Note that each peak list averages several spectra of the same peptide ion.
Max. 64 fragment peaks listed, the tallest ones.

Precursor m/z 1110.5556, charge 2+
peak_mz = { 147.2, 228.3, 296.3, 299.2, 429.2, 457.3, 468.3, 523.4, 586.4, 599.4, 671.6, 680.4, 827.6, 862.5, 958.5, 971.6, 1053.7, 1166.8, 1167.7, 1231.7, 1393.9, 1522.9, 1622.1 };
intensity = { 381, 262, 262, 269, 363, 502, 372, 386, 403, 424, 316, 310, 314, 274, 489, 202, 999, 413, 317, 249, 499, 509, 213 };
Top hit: GPSPEMVEYIGM[Oxidation]QNLINAIK (probable)
Theoretical neutral mass: 2219.0966 Da; Share of listed intensity explained: 38%; Cleavages seen: 6 of 19
Assigned peaks: y1+ (147.2) | b5+ (468.3) | b6+ (599.4) | y6+ (671.6) | b7-H2O+ (680.4) | b8+ (827.6) | y12+ (1393.9) | y13+ (1522.9) | y14+ (1622.1)

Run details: Sample source (organism): Zea mays. The experiment used HCD for fragmentation. Expect fragment mass errors of up to 0.5 m/z.